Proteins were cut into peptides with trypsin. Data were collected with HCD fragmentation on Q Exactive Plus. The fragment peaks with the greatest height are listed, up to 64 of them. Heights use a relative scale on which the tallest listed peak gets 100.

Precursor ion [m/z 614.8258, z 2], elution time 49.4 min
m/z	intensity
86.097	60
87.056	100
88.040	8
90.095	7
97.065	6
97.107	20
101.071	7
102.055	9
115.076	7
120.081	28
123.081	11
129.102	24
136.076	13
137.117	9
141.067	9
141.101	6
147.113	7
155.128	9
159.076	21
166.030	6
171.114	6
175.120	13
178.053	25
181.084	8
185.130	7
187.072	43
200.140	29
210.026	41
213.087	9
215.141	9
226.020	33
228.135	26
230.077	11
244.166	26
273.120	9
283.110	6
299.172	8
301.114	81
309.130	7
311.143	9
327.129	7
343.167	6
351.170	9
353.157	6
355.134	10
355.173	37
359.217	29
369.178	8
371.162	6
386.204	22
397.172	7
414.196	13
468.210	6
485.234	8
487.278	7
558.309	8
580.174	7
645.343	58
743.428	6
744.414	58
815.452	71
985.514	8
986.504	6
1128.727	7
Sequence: ADNLAVSAQGFK[+8.0142]
Estimated probability: 0.99
Modifications: a heavy SILAC label on K12
Molecular formula: C47[13C]6H85N13[15N]2O18
Monoisotopic mass: 1227.6339 Da
Mass error: +2.6 ppm
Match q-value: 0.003
Interpreted peaks:
86.097	60	imm(L/I)
87.056	100	imm(N)
88.040	8	imm(D)
90.095	7	?
97.065	6	?
97.107	20	?
101.071	7	imm(Q)
102.055	9	?
115.076	7	?
120.081	28	imm(F)
123.081	11	?
129.102	24	?
136.076	13	?
137.117	9	y1-H2O
141.067	9	?
141.101	6	?
147.113	7	?
155.128	9	y1
159.076	21	a2
166.030	6	?
171.114	6	int(AV)
175.120	13	?
178.053	25	?
181.084	8	?
185.130	7	int(LA)
187.072	43	b2
200.140	29	int(NL-CO)
210.026	41	?
213.087	9	?
215.141	9	?
226.020	33	?
228.135	26	int(NL)
230.077	11	int(DN)
244.166	26	?
273.120	9	a3
283.110	6	?
299.172	8	int(NLA)
301.114	81	b3
309.130	7	?
311.143	9	?
327.129	7	?
343.167	6	?
351.170	9	?
353.157	6	?
355.134	10	?
355.173	37	?
359.217	29	y3
369.178	8	?
371.162	6	?
386.204	22	a4
397.172	7	b4-NH3
414.196	13	b4
468.210	6	b5-NH3
485.234	8	b5
487.278	7	y4
558.309	8	y5
580.174	7	?
645.343	58	y6
743.428	6	?
744.414	58	y7
815.452	71	y8
985.514	8	?
986.504	6	?
1128.727	7	?